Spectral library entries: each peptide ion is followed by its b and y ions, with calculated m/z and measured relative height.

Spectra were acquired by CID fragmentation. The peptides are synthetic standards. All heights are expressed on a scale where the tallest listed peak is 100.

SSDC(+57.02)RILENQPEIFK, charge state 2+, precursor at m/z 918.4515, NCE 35
294.181 [6] y_2; 407.265 [6] y_3; 536.308 [1] y_4; 602.275 [3] b_10++; 606.230 [6] b_5; 615.840 [2] y_10++; 633.361 [26] y_5; 650.801 [2] b_11++; 693.891 [2] y_11++; 715.322 [5] b_12++;
719.314 [5] b_6; 761.419 [2] y_6; 771.865 [5] b_13++; 773.906 [100] y_12++; 831.419 [5] y_13++; 832.398 [15] b_7; 845.399 [4] b_14++; 874.935 [3] y_14++; 875.462 [15] y_7; 961.441 [24] b_8;
1004.505 [7] y_8; 1075.484 [12] b_9; 1117.589 [6] y_9; 1203.542 [48] b_10; 1230.673 [4] y_10; 1300.595 [1] b_11; 1429.638 [18] b_12; 1542.722 [20] b_13; 1689.790 [7] b_14

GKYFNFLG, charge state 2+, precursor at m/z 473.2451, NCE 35
186.124 [14] b_2; 189.123 [6] y_2; 336.192 [8] y_3; 349.187 [2] b_3; 379.187 [6] b_6++; 435.729 [100] b_7++; 444.734 [7] y_7++; 450.235 [18] y_4; 496.255 [20] b_4; 597.303 [2] y_5;
610.298 [9] b_5; 757.367 [20] b_6; 760.366 [8] y_6; 870.451 [2] b_7

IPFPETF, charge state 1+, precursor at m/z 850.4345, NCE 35
267.134 [6] y_2; 358.213 [7] b_3; 396.177 [2] y_3; 455.265 [2] b_4; 493.229 [100] y_4; 584.308 [16] b_5; 640.298 [53] y_5; 685.356 [23] b_6; 737.350 [41] y_6

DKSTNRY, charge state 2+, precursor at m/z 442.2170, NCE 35
182.081 [10] y_1; 244.129 [19] b_2; 331.161 [6] b_3; 338.182 [2] y_2; 351.680 [12] b_6++; 384.704 [57] y_6++; 432.209 [4] b_4; 452.225 [5] y_3; 546.252 [1] b_5; 553.273 [25] y_4;
640.305 [100] y_5; 702.353 [3] b_6